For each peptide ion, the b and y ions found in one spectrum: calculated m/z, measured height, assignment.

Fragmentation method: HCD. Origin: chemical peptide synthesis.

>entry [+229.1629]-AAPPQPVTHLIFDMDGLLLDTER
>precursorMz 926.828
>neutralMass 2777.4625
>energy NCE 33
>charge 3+
      mass  rel. int.        ion
   175.119       0.13         y1
   301.207       0.11         b1
   372.244       0.63         b2
   405.209       0.41         y3
   469.297       0.09         b3
   564.822       0.76       b9++
   621.364       0.51      b10++
   677.906       0.26      b11++
   694.409       1.00         b5
   808.954       0.08      b13++
   890.530       0.34         b7
   894.453       0.07      y15++
   916.510       0.70         y8
   991.577       0.40         b8
  1162.577       0.27        y10
  1277.604       0.24        y11
  1424.673       0.37        y12
  1537.757       0.49        y13
  1650.841       0.09        y14
$$$$

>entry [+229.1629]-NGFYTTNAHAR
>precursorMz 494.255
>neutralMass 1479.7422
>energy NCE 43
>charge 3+
      mass  rel. int.        ion
   175.119       0.26         y1
   192.111       0.07       y3++
   227.630       0.02       y4++
   246.156       0.19         y2
   284.651       0.01       y5++
   344.213       0.23         b1
   383.215       0.17         y3
   401.235       0.89         b2
   454.252       0.20         y4
   467.230       0.01       y8++
   548.303       1.00         b3
   568.295       0.26         y5
   669.343       0.19         y6
   711.366       0.22         b4
   770.390       0.12         y7
   812.414       0.04         b5
   933.454       0.02         y8
$$$$

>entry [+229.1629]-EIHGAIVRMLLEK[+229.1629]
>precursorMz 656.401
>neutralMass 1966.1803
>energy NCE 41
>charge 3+
      mass  rel. int.        ion
   305.182       0.22       b3++
   333.692       0.79       b4++
   359.213       0.98         b1
   369.211       0.84       b5++
   376.276       1.00         y1
   425.753       0.33       b6++
   472.297       0.58         b2
   475.287       0.11       b7++
   505.318       0.47         y2
   553.338       0.24       b8++
   609.356       0.29         b3
   618.402       0.51         y3
   666.377       0.17         b4
   679.923       0.33      y10++
   731.486       0.42         y4
   731.942       0.08      b11++
   737.414       0.47         b5
   748.453       0.73      y11++
   804.995       0.40      y12++
   850.498       0.16         b6
   862.527       0.54         y5
  1358.839       0.11        y10
$$$$

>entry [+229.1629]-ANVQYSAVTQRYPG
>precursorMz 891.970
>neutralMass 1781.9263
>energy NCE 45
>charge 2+
      mass  rel. int.        ion
   173.092       0.39         y2
   301.207       0.62         b1
   336.155       0.08         y3
   415.250       1.00         b2
   492.257       0.09         y4
   514.319       0.44         b3
   620.315       0.03         y5
   642.377       0.55         b4
   721.363       0.03         y6
   805.441       0.19         b5
   891.468       0.05         y8
   892.473       0.24         b6
   963.510       0.13         b7
   978.500       0.03         y9
  1062.578       0.04         b8
  1141.564       0.02        y10
  1269.622       0.03        y11
$$$$

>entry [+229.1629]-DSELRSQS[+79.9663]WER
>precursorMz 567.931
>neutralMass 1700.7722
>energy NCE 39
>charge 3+
      mass  rel. int.        ion
   175.119       1.00         y1
   304.162       0.09         y2
   345.197       0.34         b1
   415.732       0.17       b5++
   432.229       0.22         b2
   459.248       0.07       b6++
   490.241       0.18         y3
   523.277       0.30       b7++
   561.272       0.92         b3
   674.356       0.17         b4
$$$$

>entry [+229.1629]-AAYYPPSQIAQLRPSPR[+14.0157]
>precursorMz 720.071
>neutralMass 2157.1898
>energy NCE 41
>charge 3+
      mass  rel. int.        ion
   189.135       0.27         y1
   286.187       0.08         y2
   301.207       0.36         b1
   372.244       0.54         b2
   469.780       0.03       y8++
   470.272       0.31         y4
   526.322       0.03       y9++
   535.308       1.00         b3
   590.352       0.02      y10++
   626.373       0.02         y5
   633.867       0.03      y11++
   682.394       0.16      y12++
   698.371       0.92         b4
   730.920       0.50      y13++
   795.424       0.02         b5
   812.452       0.12      y14++
   867.516       0.02         y7
   893.984       0.04      y15++
   929.502       0.04      y16++
   938.553       0.03         y8
   979.509       0.02         b7
  1107.567       0.04         b8
  1291.688       0.04        b10
  1363.781       0.04        y12
  1460.833       0.07        y13
$$$$